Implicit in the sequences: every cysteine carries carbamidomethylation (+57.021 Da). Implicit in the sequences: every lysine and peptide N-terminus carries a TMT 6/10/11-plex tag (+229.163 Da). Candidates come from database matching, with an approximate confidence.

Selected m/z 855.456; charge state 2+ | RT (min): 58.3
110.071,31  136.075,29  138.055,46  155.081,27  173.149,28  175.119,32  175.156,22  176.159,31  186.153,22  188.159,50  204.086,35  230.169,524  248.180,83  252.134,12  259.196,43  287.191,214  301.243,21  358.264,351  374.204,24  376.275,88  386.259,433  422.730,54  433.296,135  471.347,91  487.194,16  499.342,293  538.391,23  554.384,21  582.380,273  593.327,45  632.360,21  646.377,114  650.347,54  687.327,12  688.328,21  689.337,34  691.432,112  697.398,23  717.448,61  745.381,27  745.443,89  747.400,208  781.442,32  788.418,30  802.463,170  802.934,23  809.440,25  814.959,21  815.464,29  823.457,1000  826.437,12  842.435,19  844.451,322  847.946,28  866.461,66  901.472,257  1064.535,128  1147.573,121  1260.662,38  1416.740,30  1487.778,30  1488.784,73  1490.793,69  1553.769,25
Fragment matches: 136.08 [imm Y], 155.08 [internal-GP], 230.17 [whole tag], 252.13 [internal-GPP], 259.20 [a1], 287.19 [b1], 358.26 [a2], 376.28 [y1], 386.26 [b2], 422.73 [y6++], 433.30 [y2], 471.35 [a3], 499.34 [b3], 582.38 [b4-CH4SO], 593.33 [y3], 646.38 [b4], 650.35 [y4], 745.44 [b5-CH4SO], 747.40 [y5], 781.44 [a5], 802.46 [b6-CH4SO], 809.44 [b5], 823.46 [parent-CH4SO++], 844.45 [y6], 866.46 [b6], 901.47 [y7], 1064.54 [y8], 1147.57 [y9-CH4SO], 1260.66 [y10-CH4SO]
Match: GVLM[Oxidation]YGPPGCGK
Confidence: 99%
Modified residues: oxidation on M4; Elemental formula: C70[13C]8H126N16[15N]2O20S2; Theoretical neutral mass: 1708.9046 Da; Intensity explained: 82%; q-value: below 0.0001; Protein match: 26S proteasome regulatory subunit 6B (Psmc4, P54775); Organism: Mus musculus; Measured neutral mass: 1708.897 Da

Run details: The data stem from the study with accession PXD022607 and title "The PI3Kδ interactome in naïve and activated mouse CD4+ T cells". The sample was sourced from Mus musculus. Sample details: material: CD4+ T cell blasts; extract: streptavidin affinity purification; mixed: p110δ-AviTag vs control pull-down, unstimulated vs TCR-stimulated. Digest: trypsin. Instrument used: Q Exactive Plus. Fragmentation used: HCD.